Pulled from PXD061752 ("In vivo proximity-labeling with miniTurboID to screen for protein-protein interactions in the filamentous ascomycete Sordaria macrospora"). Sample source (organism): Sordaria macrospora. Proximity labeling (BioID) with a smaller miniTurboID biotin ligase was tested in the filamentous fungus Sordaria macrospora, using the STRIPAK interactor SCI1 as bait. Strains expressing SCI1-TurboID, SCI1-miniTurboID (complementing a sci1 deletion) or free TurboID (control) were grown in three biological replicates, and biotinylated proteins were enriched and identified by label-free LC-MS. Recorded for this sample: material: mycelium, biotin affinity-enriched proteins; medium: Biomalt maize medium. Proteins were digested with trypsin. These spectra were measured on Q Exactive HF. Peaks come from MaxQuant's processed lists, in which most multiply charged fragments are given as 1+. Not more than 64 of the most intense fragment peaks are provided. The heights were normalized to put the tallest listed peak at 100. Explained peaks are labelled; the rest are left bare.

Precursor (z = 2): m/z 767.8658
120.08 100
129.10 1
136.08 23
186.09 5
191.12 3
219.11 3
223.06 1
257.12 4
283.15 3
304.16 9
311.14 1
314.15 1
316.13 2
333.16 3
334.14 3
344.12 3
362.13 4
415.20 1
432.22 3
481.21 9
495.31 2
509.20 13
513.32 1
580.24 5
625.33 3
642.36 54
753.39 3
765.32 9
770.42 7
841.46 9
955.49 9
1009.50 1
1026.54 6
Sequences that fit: no confident match
Measured neutral mass: 1533.717 Da